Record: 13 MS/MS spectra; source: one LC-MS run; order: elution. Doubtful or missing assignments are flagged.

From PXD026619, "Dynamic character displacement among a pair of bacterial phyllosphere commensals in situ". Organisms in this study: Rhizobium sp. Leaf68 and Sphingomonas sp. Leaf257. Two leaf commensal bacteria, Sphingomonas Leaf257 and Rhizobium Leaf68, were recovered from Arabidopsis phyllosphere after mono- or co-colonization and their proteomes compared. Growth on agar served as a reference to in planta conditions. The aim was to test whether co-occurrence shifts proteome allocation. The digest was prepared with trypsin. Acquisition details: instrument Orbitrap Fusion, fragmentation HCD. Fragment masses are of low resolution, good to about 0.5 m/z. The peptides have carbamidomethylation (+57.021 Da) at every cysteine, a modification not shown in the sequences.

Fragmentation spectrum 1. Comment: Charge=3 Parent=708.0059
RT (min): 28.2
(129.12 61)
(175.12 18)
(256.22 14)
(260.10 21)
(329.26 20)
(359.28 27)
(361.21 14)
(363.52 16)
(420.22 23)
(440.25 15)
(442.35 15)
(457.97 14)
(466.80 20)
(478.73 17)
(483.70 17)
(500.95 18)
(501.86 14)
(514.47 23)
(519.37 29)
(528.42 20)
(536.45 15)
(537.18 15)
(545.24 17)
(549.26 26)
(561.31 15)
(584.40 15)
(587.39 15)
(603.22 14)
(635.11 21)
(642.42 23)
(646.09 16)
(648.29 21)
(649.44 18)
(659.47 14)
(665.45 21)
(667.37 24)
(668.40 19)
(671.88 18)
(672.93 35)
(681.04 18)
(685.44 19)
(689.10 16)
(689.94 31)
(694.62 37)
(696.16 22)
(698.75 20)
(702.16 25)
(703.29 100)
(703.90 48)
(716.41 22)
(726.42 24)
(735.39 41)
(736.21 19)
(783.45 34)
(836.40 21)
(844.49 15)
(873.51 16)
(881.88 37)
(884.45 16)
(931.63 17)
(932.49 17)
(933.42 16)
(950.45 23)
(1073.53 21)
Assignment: MKVGEGNPPVNNTGPMHGER as its M+1 isotope (0.90)
Bond coverage: 9 of 19 | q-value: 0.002 | Order not shown by the fragments: M1-K2, G4-E5, G6-N7, P8-N12, P15-H17, G18-E19
Interpreted peaks: [(175.12, "y(1)"), (361.21, "y(3)"), (726.42, "y(6)"), (783.45, "y(7)"), (884.45, "y(8)"), (703.29, "y(13) 2+"), (881.88, "y(17) 2+"), (931.63, "y(18) 2+"), (359.28, "b(3)"), (545.24, "b(5)"), (716.41, "b(7)"), (694.62, "y(13)-H2O 2+")]

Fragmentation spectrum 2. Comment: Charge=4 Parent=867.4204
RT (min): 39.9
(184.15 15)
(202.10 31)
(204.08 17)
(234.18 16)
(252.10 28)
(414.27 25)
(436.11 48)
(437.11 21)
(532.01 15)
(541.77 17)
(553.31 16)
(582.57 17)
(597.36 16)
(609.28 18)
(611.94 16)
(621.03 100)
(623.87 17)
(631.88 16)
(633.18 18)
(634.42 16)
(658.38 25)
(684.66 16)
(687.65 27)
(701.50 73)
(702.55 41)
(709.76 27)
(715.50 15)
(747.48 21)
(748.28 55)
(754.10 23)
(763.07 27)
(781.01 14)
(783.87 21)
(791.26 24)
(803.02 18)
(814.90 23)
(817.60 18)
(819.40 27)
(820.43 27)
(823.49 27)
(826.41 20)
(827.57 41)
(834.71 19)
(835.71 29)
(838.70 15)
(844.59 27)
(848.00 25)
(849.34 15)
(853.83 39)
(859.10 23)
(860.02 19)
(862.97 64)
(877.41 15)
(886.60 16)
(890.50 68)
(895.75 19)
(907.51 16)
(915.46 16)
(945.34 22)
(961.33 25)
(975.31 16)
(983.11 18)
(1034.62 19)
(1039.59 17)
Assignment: ETMTFHHDKHHAAYTNKLNEAVAADTSLQGK as its M+1 isotope (0.80); alternatively ETMTFHHDKHHAAYTNKLN(+0.98)EAVAADTSLQGK (0.05); alternatively something else (0.15)
Interpreted peaks (best match): [(204.08, "y(2)"), (748.28, "y(7)"), (819.40, "y(8)"), (890.50, "y(9)"), (747.48, "b(6)"), (701.50, "b(11) 2+"), (853.83, "b(14) 2+"), (961.33, "b(16) 2+"), (633.18, "y(6) or b(10) 2+"), (862.97, "parent-H2O 4+")]

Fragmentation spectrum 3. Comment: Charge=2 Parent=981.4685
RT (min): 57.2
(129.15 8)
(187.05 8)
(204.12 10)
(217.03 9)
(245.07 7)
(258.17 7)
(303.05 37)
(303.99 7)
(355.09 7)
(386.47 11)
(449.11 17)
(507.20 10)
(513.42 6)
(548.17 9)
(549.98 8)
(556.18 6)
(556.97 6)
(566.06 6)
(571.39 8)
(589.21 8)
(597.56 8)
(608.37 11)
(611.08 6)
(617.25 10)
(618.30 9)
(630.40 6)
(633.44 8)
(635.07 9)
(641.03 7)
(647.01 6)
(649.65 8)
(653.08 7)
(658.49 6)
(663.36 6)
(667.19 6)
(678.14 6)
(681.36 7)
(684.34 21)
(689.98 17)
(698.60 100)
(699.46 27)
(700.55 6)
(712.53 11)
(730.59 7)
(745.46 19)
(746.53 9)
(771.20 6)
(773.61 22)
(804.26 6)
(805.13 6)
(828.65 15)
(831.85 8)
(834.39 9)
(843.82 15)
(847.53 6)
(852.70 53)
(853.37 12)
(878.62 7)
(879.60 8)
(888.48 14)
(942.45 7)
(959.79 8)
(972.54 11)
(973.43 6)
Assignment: GEAPFSTDANLLHTSSEGK as its M+1 isotope (0.98)
Bond coverage: 7 of 18 | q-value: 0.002 | Order not shown by the fragments: G1-A3, F5-S6, T7-L12, S15-E17, G18-K19
Interpreted peaks: [(204.12, "y(2)"), (507.20, "y(5)"), (608.37, "y(6)"), (745.46, "y(7)"), (852.70, "y(16) 2+"), (258.17, "b(3)"), (355.09, "b(4)"), (589.21, "b(6)"), (129.15, "y(1)-H2O"), (571.39, "b(6)-H2O"), (746.53, "y(7) isotope")]

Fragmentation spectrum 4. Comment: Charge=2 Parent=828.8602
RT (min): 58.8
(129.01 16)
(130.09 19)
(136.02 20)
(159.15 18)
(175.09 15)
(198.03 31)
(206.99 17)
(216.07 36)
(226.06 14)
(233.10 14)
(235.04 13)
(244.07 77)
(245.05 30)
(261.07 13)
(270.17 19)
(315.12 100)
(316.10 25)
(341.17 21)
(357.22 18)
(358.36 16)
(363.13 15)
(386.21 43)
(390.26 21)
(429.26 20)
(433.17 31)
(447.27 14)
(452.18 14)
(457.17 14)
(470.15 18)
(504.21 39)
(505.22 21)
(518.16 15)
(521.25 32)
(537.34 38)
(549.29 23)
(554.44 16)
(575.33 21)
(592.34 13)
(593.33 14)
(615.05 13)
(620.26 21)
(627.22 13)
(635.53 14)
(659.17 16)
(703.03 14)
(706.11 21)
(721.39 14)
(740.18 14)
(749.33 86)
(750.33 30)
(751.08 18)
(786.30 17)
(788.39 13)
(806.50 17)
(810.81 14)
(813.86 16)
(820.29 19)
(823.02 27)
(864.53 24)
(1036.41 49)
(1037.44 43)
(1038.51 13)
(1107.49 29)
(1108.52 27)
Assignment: GWAAYAGDDPDFSQR as its M+1 isotope (0.99)
Bond coverage: 10 of 14 | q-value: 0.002 | Order not shown by the fragments: G1-W2, G7-D8, P10-D11, S13-Q14
Interpreted peaks: [(175.09, "y(1)"), (390.26, "y(3)"), (537.34, "y(4)"), (749.33, "y(6)"), (864.53, "y(7)"), (433.17, "y(7) 2+"), (1036.41, "y(9)"), (1107.49, "y(10)"), (554.44, "y(10) 2+"), (244.07, "b(2)"), (315.12, "b(3)"), (386.21, "b(4)"), (549.29, "b(5)"), (620.26, "b(6)"), (226.06, "b(2)-H2O"), (216.07, "a(2)"), (521.25, "a(5)"), (592.34, "a(6)"), (136.02, "immonium Y"), (159.15, "immonium W"), (750.33, "y(6) isotope")]

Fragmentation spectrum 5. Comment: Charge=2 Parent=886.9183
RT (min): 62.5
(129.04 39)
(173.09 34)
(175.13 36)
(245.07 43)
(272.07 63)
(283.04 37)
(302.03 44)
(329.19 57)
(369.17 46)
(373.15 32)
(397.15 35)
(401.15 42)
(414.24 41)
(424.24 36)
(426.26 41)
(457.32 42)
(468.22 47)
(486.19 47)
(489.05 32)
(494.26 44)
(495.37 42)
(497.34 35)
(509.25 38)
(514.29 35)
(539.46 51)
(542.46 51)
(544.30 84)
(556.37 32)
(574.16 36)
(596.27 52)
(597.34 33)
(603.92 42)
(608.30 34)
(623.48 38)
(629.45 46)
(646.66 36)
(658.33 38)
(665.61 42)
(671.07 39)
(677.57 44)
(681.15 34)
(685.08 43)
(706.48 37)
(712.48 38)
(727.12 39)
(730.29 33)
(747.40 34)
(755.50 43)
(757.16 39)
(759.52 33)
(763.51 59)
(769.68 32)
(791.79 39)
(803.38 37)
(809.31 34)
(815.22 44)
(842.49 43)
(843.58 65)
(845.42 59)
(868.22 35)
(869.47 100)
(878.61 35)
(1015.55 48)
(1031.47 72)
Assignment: VGDEIDQGIDWSQGPR as its M+1 isotope (0.99)
Bond coverage: 9 of 15 | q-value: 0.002 | Order not shown by the fragments: V1-E4, D6-Q7, G8-I9, G14-P15
Interpreted peaks: [(175.13, "y(1)"), (329.19, "y(3)"), (457.32, "y(4)"), (544.30, "y(5)"), (730.29, "y(6)"), (845.42, "y(7)"), (1015.55, "y(9)"), (401.15, "b(4)"), (514.29, "b(5)"), (129.04, "a(2)"), (272.07, "b(3) or y(2)")]

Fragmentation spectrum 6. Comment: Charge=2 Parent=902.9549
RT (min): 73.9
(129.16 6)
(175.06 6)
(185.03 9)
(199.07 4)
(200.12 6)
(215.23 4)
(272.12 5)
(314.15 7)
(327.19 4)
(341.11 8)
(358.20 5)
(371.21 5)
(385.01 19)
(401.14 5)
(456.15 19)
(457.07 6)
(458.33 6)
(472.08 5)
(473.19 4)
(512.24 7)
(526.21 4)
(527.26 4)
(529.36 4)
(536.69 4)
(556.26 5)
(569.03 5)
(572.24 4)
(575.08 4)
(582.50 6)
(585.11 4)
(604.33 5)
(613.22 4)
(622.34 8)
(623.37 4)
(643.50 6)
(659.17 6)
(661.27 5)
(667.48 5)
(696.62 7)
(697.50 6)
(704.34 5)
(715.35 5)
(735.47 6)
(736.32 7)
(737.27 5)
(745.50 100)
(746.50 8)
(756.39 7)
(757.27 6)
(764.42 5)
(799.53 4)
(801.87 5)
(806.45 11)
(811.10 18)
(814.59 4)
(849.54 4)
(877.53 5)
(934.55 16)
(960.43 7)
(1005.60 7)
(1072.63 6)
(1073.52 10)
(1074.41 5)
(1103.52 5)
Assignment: IAMPTN(+0.98)GNAGAALAAYAAR (0.60); alternatively IAMPTNGN(+0.98)AGAALAAYAAR (0.25); alternatively something else (0.15)
Interpreted peaks (best match): [(175.06, "y(1)"), (622.34, "y(6)"), (735.47, "y(7)"), (806.45, "y(8)"), (877.53, "y(9)"), (934.55, "y(10)"), (1005.60, "y(11)"), (745.50, "y(16) 2+"), (811.10, "y(17) 2+"), (185.03, "b(2)"), (604.33, "y(6)-H2O"), (623.37, "y(6) isotope")]

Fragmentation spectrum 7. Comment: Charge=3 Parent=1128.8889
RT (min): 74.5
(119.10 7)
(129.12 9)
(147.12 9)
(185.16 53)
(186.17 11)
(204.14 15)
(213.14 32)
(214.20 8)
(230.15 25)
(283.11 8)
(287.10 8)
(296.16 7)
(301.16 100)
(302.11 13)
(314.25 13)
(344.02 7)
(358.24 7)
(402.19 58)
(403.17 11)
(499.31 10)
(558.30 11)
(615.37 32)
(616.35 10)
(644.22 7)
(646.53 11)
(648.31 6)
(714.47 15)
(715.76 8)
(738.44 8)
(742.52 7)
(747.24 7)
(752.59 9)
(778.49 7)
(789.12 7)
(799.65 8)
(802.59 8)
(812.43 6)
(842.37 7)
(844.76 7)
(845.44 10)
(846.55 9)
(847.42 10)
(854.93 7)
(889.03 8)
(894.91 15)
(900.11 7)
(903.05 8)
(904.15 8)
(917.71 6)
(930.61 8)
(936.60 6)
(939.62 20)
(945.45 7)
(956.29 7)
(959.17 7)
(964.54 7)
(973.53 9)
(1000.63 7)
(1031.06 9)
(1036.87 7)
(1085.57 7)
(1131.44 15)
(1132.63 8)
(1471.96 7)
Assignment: VITQGM(+15.99)TGETGTFHTQQALAYGTQMVGGVTPGK as its M+2 isotope (0.98)
Bond coverage: 15 of 32 | Order not shown by the fragments: V1-I2, Q4-G5, M6-T7, G8-Q17, A18-Y21, G22-T23, G28-V29
Interpreted peaks: [(147.12, "y(1)"), (204.14, "y(2)"), (301.16, "y(3)"), (402.19, "y(4)"), (558.30, "y(6)"), (615.37, "y(7)"), (714.47, "y(8)"), (845.44, "y(9)"), (973.53, "y(10)"), (1131.44, "y(12)"), (213.14, "b(2)"), (314.25, "b(3)"), (499.31, "b(5)"), (747.24, "b(7)"), (917.71, "b(17) 2+"), (129.12, "y(1)-H2O"), (283.11, "y(3)-H2O"), (296.16, "b(3)-H2O"), (1000.63, "b(19)-H2O 2+"), (185.16, "a(2)"), (894.91, "y(18)-NH3 2+ or y(18)-H2O 2+"), (403.17, "y(4) isotope"), (616.35, "y(7) isotope"), (1132.63, "y(12) isotope")]

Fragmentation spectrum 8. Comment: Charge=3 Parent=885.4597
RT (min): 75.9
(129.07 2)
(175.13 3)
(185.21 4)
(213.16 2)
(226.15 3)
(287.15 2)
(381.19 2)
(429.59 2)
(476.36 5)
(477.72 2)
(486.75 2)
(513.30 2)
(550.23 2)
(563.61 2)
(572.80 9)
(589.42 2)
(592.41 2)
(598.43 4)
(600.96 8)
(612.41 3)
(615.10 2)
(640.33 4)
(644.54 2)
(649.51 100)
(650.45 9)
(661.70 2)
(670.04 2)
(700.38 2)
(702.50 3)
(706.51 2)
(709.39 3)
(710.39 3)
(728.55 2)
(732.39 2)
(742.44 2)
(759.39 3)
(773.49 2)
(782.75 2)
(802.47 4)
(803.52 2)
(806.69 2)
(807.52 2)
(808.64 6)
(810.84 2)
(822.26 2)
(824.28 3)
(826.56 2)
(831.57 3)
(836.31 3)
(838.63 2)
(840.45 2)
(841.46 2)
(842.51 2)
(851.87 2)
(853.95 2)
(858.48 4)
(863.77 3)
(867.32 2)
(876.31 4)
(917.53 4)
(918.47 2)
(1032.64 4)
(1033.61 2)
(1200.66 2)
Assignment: IVPQGGNTGM(+15.99)VGGATPPADGSALLLSTR as its M+1 isotope (0.85); alternatively something else (0.15)
Bond coverage: 10 of 27 | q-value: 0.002 | Order not shown by the fragments: I1-V2, P3-T15, P17-A18, G20-S21, L25-T27
Interpreted peaks: [(175.13, "y(1)"), (476.36, "y(4)"), (589.42, "y(5)"), (702.50, "y(6)"), (773.49, "y(7)"), (917.53, "y(9)"), (1032.64, "y(10)"), (1200.66, "y(12)"), (649.51, "y(13) 2+"), (213.16, "b(2)"), (802.47, "b(18)-H2O 2+"), (185.21, "a(2)"), (918.47, "y(9) isotope"), (1033.61, "y(10) isotope")]

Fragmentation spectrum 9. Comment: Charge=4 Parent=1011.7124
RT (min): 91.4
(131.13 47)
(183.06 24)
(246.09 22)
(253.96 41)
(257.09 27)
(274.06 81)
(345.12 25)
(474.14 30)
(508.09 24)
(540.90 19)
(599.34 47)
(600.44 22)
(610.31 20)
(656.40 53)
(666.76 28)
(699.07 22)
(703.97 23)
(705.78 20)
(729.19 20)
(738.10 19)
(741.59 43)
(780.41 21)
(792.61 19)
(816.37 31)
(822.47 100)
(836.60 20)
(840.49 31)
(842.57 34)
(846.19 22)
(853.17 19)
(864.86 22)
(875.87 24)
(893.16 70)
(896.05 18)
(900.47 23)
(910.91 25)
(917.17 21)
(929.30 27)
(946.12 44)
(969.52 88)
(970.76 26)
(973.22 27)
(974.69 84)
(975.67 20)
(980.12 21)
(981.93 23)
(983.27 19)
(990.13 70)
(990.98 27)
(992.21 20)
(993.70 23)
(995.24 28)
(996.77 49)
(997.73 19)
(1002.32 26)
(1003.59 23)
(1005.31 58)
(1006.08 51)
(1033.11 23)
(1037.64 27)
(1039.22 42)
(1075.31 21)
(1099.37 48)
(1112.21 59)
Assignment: ICAEFEAIEREAGSDAAFQYTAWDRADPSGEPGGGGVR as its M+1 isotope (0.85); alternatively something else (0.15)
Bond coverage: 9 of 37 | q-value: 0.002 | Order not shown by the fragments: I1-A3, F5-R10, E11-A17, F18-Q19, Y20-T21, A22-D24, R25-D27, P28-E31, P32-R38
Interpreted peaks: [(599.34, "y(7)"), (969.52, "y(11)"), (656.40, "y(14) 2+"), (842.57, "y(17) 2+"), (974.69, "y(19) 2+"), (1112.21, "y(21) 2+"), (345.12, "b(3)"), (474.14, "b(4)"), (610.31, "b(10) 2+"), (910.91, "b(17) 2+"), (246.09, "a(2)"), (257.09, "y(2)-NH3 or b(2)-NH3"), (274.06, "y(2) or b(2)"), (893.16, "y(18) 2+ or y(27)-H2O 3+"), (600.44, "y(7) isotope")]

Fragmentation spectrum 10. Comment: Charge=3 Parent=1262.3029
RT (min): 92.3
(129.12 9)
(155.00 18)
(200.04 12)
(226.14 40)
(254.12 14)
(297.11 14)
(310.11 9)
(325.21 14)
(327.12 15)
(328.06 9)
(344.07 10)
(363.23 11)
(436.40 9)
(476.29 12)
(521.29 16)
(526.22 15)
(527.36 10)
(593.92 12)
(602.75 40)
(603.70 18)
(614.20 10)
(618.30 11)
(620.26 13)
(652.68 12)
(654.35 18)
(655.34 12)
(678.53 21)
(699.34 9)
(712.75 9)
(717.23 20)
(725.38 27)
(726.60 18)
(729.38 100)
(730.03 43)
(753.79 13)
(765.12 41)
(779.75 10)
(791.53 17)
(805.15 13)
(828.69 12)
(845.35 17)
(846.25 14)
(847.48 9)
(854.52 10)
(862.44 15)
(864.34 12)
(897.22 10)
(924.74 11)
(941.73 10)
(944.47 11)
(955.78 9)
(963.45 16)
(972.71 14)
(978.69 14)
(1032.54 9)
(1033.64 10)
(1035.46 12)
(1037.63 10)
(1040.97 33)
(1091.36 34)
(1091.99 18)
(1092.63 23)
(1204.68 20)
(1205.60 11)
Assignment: VFPN(+0.98)GAGGYVQPEITAPQTQAQAPGVPASSALSDLTSR as its M+1 isotope (0.90)
Bond coverage: 13 of 37 | Order not shown by the fragments: V1-P3, N4-Y9, Q11-A16, P17-Q22, P24-G25, P27-S30, S33-D34, T36-R38
Interpreted peaks: [(363.23, "y(3)"), (476.29, "y(4)"), (678.53, "y(6)"), (791.53, "y(7)"), (862.44, "y(8)"), (1204.68, "y(12)"), (602.75, "y(12) 2+"), (652.68, "y(13) 2+"), (729.38, "y(15) 2+"), (765.12, "y(16) 2+"), (1091.99, "y(22) 2+"), (344.07, "b(3)"), (864.34, "b(9)"), (963.45, "b(10)"), (1205.60, "y(12) isotope")]

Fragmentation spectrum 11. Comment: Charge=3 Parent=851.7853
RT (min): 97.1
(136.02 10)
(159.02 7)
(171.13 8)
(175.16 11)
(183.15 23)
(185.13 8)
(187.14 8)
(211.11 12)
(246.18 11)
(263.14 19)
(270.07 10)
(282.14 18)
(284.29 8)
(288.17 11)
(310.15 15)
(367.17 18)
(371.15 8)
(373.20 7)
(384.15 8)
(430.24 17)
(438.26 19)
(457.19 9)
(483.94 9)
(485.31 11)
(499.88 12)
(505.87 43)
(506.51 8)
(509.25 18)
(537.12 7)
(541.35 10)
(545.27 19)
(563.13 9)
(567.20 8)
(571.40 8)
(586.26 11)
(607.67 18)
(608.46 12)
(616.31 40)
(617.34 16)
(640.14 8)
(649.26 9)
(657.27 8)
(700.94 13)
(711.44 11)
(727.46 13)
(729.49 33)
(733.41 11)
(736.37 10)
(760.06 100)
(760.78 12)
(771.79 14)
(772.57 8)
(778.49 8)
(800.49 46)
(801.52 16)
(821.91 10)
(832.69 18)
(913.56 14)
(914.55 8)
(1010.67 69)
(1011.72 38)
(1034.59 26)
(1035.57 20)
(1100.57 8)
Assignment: KAALDAYVSDPPDGAAPIAIADALAR as its M+1 isotope (0.99)
Bond coverage: 14 of 25 | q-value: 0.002 | Order not shown by the fragments: K1-L4, D5-Y7, V8-D10, P11-G14, A23-L24
Interpreted peaks: [(175.16, "y(1)"), (246.18, "y(2)"), (430.24, "y(4)"), (545.27, "y(5)"), (616.31, "y(6)"), (729.49, "y(7)"), (800.49, "y(8)"), (913.56, "y(9)"), (1010.67, "y(10)"), (505.87, "y(10) 2+"), (541.35, "y(11) 2+"), (760.06, "y(16) 2+"), (384.15, "b(4)"), (733.41, "b(7)"), (1034.59, "b(10)"), (700.94, "b(14) 2+"), (736.37, "b(15) 2+"), (771.79, "b(16) 2+"), (183.15, "b(2)-NH3"), (727.46, "b(15)-H2O 2+"), (367.17, "b(7) 2+ or b(4)-NH3"), (711.44, "y(15) 2+ or y(7)-H2O"), (136.02, "immonium Y"), (617.34, "y(6) isotope"), (801.52, "y(8) isotope"), (914.55, "y(9) isotope"), (1011.72, "y(10) isotope"), (1035.57, "b(10) isotope")]

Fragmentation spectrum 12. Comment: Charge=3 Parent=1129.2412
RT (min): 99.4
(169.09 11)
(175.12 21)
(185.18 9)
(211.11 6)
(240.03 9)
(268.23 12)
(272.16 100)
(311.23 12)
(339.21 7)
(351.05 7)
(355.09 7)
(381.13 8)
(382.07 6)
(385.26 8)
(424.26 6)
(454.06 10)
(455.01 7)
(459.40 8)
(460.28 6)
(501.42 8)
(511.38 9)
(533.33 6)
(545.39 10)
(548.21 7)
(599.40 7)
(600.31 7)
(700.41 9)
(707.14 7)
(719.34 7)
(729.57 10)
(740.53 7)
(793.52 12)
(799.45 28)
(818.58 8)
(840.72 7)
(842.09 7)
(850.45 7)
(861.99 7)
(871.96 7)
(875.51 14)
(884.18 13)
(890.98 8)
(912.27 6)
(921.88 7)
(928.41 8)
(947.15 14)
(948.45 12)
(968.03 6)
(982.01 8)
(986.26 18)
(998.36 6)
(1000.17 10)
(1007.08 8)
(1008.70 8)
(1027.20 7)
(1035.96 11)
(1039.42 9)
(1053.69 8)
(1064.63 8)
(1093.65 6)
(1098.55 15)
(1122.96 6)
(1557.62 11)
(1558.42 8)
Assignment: QRVPEEVALAYGTQHSFGPEYIIPAPFDPR as its M+1 isotope (0.90)
Bond coverage: 8 of 29 | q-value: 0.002 | Order not shown by the fragments: Q1-A10, Y11-Q14, F17-I23, P24-F27
Interpreted peaks: [(175.12, "y(1)"), (272.16, "y(2)"), (799.45, "y(7)"), (921.88, "y(16) 2+"), (1093.65, "b(10)"), (840.72, "b(15) 2+"), (884.18, "b(16) 2+"), (1000.17, "b(27) 3+"), (1557.62, "b(28) 2+"), (1008.70, "y(9)-NH3"), (948.45, "b(17)-H2O 2+"), (986.26, "y(17) 2+ or b(18) 2+"), (1122.96, "parent-H2O 3+")]

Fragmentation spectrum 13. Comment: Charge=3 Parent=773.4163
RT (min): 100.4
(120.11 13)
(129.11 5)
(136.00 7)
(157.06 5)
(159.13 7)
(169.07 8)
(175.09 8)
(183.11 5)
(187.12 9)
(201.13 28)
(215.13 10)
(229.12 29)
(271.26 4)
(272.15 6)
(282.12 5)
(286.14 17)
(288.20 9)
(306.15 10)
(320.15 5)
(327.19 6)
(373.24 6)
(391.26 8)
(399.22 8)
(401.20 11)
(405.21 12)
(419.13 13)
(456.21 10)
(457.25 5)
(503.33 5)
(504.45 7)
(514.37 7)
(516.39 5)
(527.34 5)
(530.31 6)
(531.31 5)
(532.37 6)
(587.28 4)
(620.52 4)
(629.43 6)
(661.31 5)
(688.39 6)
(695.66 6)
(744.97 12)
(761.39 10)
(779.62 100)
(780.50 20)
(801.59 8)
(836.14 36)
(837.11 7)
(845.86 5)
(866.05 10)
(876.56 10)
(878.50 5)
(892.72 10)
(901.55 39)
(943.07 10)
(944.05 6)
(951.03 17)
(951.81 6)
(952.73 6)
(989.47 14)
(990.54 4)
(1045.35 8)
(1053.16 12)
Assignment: VEGFTLLPASEALLDEESIKR as its M+1 isotope (0.99)
Bond coverage: 12 of 20 | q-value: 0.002 | Order not shown by the fragments: V1-E2, P8-E11, A12-L13, S18-K20
Interpreted peaks: [(175.09, "y(1)"), (503.33, "y(4)"), (761.39, "y(6)"), (876.56, "y(7)"), (989.47, "y(8)"), (587.28, "y(10) 2+"), (779.62, "y(14) 2+"), (836.14, "y(15) 2+"), (892.72, "y(16) 2+"), (943.07, "y(17) 2+"), (1045.35, "y(19) 2+"), (229.12, "b(2)"), (286.14, "b(3)"), (157.06, "y(1)-H2O"), (399.22, "y(3)-NH3"), (201.13, "a(2)"), (405.21, "a(4)"), (120.11, "immonium F"), (990.54, "y(8) isotope")]